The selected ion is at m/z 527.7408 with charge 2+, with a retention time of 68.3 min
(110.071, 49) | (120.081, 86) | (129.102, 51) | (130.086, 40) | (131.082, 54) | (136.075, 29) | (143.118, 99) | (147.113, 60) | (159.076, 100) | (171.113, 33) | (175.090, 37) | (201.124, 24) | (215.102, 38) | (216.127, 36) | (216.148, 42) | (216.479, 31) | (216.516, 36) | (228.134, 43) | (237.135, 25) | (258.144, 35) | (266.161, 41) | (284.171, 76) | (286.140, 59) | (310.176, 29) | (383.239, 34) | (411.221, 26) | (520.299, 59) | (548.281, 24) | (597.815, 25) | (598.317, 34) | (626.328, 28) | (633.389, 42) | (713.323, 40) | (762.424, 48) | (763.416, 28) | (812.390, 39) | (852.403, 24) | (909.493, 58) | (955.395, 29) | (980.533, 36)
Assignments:
120.08 → immonium F
129.10 → y1-H2O
130.09 → y1-NH3
136.08 → immonium Y
147.11 → y1
175.09 → a2
310.18 → y2
411.22 → y3
852.40 → y6
955.40 → y7
Call: VCMYFTYK
Reliability: 99%
Theoretical neutral mass: 1053.4664 Da
Backbone bonds with an ion: 5 of 7
Species: Mus musculus
Observed mass: 1053.467 Da
Order taken from the database: M3-F5
Likely also present: GGLSAVDAFEIHVHK, 3+, precursor 527.28. Ions: b3 228.13, y2 284.17, y3 383.24, y4 520.30, y6 762.42, y7 909.49, y8 980.53

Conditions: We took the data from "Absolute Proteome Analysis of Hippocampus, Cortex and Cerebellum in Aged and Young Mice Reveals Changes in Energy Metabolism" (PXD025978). The sample analysed here came from Mus musculus. Recorded for this sample: strain: C57BL/10J; extract: SDS lysate, MED FASP LysC and trypsin digest. The digestion used trypsin. Note that the data were acquired on Q Exactive HF with HCD fragmentation.